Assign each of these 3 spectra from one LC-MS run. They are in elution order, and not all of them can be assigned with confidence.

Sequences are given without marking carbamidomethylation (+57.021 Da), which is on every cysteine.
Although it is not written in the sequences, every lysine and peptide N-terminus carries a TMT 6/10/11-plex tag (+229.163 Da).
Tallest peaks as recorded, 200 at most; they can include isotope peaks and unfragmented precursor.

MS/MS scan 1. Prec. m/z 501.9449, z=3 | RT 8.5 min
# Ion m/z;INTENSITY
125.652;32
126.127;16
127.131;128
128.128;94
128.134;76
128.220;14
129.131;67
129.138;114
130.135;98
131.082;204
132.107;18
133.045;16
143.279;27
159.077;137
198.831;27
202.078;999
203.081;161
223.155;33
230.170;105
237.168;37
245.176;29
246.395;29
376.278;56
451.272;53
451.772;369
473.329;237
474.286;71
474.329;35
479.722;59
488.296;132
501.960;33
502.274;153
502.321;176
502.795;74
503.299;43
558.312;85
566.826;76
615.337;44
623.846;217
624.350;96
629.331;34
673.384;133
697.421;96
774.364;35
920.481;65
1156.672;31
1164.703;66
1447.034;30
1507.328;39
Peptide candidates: no peptide assigned

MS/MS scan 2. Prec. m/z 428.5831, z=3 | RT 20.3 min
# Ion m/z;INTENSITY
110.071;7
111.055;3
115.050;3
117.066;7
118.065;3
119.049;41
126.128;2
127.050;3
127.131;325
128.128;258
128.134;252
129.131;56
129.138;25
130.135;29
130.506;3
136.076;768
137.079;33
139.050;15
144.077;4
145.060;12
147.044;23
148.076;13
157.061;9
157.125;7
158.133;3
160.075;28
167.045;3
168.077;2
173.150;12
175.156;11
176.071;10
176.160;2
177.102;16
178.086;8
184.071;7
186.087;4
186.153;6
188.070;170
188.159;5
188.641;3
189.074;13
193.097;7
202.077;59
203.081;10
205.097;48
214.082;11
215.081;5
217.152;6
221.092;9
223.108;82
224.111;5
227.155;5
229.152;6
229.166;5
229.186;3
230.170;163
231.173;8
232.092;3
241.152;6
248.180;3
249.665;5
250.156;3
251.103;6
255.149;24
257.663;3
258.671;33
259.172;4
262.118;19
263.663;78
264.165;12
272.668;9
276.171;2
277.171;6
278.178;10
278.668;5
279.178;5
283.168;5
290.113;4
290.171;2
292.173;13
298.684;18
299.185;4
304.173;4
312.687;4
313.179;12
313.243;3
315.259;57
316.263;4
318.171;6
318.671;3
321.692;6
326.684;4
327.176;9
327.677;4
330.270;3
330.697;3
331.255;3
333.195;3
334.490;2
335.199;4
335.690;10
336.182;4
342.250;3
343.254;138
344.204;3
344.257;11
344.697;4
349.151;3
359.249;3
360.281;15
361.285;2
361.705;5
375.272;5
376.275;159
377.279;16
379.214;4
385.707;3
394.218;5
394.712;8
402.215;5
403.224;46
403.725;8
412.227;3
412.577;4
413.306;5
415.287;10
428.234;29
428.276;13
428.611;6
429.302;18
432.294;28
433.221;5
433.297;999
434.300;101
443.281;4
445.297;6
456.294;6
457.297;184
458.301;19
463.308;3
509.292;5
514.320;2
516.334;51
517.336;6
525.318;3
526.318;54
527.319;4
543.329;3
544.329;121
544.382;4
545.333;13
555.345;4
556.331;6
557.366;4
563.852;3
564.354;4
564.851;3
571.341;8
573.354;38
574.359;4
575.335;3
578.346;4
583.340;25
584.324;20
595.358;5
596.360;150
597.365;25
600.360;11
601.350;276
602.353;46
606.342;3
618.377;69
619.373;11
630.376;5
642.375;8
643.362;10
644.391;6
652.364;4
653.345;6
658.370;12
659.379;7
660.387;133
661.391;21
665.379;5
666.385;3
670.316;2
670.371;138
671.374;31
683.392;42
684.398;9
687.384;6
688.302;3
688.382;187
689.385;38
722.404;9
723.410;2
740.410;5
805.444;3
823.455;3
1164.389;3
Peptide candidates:
* INSGSYGK 0.98
Theoretical neutral mass: 1282.7287 Da | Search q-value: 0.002
Annotated peaks:
| m/z | ion |
|---|---|
| 376.28 | y1 +K |
| 188.64 | y1^2 |
| 433.30 | y2 +G |
| 217.15 | y2^2 |
| 596.36 | y3 +Y |
| 298.68 | y3^2 |
| 683.39 | y4 +S |
| 740.41 | y5 +G |
| 343.25 | b1 +I |
| 457.30 | b2 +N |
| 544.33 | b3 +S |
| 601.35 | b4 +G |
| 688.38 | b5 +S |
| 359.25 | y1-NH3 |
| 415.29 | y2-H2O |
| 578.35 | y3-H2O |
| 290.17 | y3-NH3^2 |
| 665.38 | y4-H2O |
| 333.20 | y4-H2O^2 |
| 722.40 | y5-H2O |
| 361.71 | y5-H2O^2 |
| 526.32 | b3-H2O |
| 583.34 | b4-H2O |
| 584.32 | b4-NH3 |
| 670.37 | b5-H2O |
| 315.26 | a1 |
| 516.33 | a3 |
| 573.35 | a4 |
| 660.39 | a5 |
| 642.38 | parent^2 |
| 117.07 | int SG-CO |
| 127.05 | int SG-H2O |
| 145.06 | int SG |
| 193.10 | int YG-CO |
| 214.08 | int SGS-H2O |
| 221.09 | int YG |
| 223.11 | int SY-CO |
| 232.09 | int SGS |
| 251.10 | int SY |
| 136.08 | imm. Y |
| 230.17 | whole tag |
| 126.13 | reporter |
| 127.13 | reporter |
| 128.13 | reporter |
| 128.13 | reporter |
| 129.13 | reporter |
| 129.14 | reporter |
| 130.14 | reporter |
| 137.08 | imm. Y+i |
| 224.11 | int SY-CO+i |
| 231.17 | whole tag+i |
| 299.19 | y3^2+i |
| 316.26 | a1+i |
| 344.26 | b1+i |
| 377.28 | y1+i |
| 434.30 | y2+i |
| 458.30 | b2+i |
| 517.34 | a3+i |
| 527.32 | b3-H2O+i |
| 545.33 | b3+i |
| 574.36 | a4+i |
| 597.37 | y3+i |
| 602.35 | b4+i |
| 661.39 | a5+i |
| 666.39 | y4-H2O+i |
| 671.37 | b5-H2O+i |
| 684.40 | y4+i |
| 689.39 | b5+i |
| 723.41 | y5-H2O+i |

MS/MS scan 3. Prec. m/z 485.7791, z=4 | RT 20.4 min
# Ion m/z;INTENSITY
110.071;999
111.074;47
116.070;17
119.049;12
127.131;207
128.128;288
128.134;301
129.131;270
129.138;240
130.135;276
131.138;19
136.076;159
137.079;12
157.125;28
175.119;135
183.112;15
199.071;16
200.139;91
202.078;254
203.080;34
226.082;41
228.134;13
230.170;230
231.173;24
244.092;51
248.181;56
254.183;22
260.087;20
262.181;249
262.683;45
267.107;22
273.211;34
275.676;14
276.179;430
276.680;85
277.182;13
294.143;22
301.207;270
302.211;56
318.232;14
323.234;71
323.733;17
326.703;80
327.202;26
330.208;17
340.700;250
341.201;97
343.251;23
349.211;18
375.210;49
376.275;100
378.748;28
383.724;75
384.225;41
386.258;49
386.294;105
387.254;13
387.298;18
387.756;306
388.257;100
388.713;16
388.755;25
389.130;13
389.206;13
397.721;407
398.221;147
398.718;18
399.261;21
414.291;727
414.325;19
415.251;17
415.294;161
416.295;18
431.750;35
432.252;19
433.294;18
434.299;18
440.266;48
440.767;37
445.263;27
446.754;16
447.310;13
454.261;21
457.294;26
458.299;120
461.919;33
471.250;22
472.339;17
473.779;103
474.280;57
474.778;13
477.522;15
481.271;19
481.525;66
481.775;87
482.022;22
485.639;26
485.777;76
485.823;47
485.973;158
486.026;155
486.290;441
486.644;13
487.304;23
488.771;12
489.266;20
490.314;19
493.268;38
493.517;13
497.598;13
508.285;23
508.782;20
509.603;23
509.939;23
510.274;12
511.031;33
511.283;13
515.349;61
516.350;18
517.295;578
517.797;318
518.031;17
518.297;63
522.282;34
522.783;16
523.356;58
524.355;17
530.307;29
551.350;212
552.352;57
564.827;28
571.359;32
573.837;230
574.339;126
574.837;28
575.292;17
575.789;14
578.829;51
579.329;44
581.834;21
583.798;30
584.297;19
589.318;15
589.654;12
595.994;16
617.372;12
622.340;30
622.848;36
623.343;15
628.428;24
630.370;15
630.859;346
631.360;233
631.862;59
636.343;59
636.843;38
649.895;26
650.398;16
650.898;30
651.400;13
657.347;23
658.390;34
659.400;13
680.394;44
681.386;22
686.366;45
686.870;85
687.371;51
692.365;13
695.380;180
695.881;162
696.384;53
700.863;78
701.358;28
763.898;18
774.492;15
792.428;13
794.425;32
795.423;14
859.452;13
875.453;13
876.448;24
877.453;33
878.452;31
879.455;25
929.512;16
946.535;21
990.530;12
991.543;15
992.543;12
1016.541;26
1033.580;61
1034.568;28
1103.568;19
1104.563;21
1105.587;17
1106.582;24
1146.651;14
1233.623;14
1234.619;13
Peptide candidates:
* ALHENISGDEIKR 0.98
Theoretical neutral mass: 1939.0893 Da | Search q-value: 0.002
Annotated peaks:
| m/z | ion |
|---|---|
| 175.12 | y1 +R |
| 323.23 | y3^2 +IK |
| 387.76 | y4^2 +E |
| 473.78 | y6^2 +GD |
| 1033.58 | y7 +S |
| 517.30 | y7^2 |
| 573.84 | y8^2 +I |
| 630.86 | y9^2 +N |
| 695.38 | y10^2 +E |
| 509.60 | y11^3 +H |
| 301.21 | b1 +A |
| 414.29 | b2 +L |
| 551.35 | b3 +H |
| 276.18 | b3^2 |
| 680.39 | b4 +E |
| 340.70 | b4^2 |
| 397.72 | b5^2 +N |
| 454.26 | b6^2 +I |
| 583.80 | b9^2 +SGD |
| 515.35 | y2-NH3 |
| 628.43 | y3-NH3 |
| 378.75 | y4-H2O^2 |
| 508.29 | y7-H2O^2 |
| 564.83 | y8-H2O^2 |
| 622.34 | y9-NH3^2 |
| 686.87 | y10-NH3^2 |
| 388.71 | b5-H2O^2 |
| 389.21 | b5-NH3^2 |
| 488.77 | b7-H2O^2 |
| 489.27 | b7-NH3^2 |
| 575.29 | b9-NH3^2 |
| 273.21 | a1 |
| 386.29 | a2 |
| 523.36 | a3 |
| 481.53 | parent-NH3^4 |
| 485.78 | parent^4 |
| 200.14 | int NI-CO |
| 226.08 | int EN-H2O |
| 228.13 | int NI |
| 244.09 | int EN |
| 260.09 | int SGD |
| 267.11 | int HE |
| 389.13 | int SGDE |
| 110.07 | imm. H |
| 230.17 | whole tag |
| 127.13 | reporter |
| 128.13 | reporter |
| 128.13 | reporter |
| 129.13 | reporter |
| 129.14 | reporter |
| 130.14 | reporter |
| 131.14 | reporter |
| 111.07 | imm. H+i |
| 231.17 | whole tag+i |
| 276.68 | b3^2+i |
| 277.18 | b3^2+2i |
| 302.21 | b1+i |
| 323.73 | y3^2+i |
| 341.20 | b4^2+i |
| 387.30 | a2+i |
| 388.26 | y4^2+i |
| 388.76 | y4^2+2i |
| 398.22 | b5^2+i |
| 415.29 | b2+i |
| 416.30 | b2+2i |
| 474.28 | y6^2+i |
| 474.78 | y6^2+2i |
| 481.78 | parent-NH3^4+i |
| 482.02 | parent-NH3^4+2i |
| 486.03 | parent^4+i |
| 508.78 | y7-H2O^2+i |
| 509.94 | y11^3+i |
| 510.27 | y11^3+2i |
| 516.35 | y2-NH3+i |
| 517.80 | y7^2+i |
| 518.30 | y7^2+2i |
| 524.36 | a3+i |
| 552.35 | b3+i |
| 574.34 | y8^2+i |
| 574.84 | y8^2+2i |
| 575.79 | b9-NH3^2+i |
| 584.30 | b9^2+i |
| 631.36 | y9^2+i |
| 631.86 | y9^2+2i |
| 687.37 | y10-NH3^2+i |
| 695.88 | y10^2+i |
| 696.38 | y10^2+2i |

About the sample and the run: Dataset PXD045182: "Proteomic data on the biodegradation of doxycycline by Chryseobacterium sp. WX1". Material from Chryseobacterium sp. P567 was analysed. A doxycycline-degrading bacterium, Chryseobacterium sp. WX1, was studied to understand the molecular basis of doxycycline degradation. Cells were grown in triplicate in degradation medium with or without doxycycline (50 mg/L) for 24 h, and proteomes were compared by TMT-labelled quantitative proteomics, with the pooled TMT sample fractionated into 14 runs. Cells lysed in 8 M urea/1% SDS with sonication, BCA quantified, reduced, alkylated, digested; peptides TMT-labelled, pooled, fractionated by high-pH C18 UPLC; fractions analysed on Orbitrap Exploris 480. Conditions of this sample: strain: WX1; material: cells; time: 24 h; medium: doxycycline degradation medium. Digestion enzyme: trypsin. The measurements used Orbitrap Exploris 480 as the mass spectrometer and HCD for fragmentation.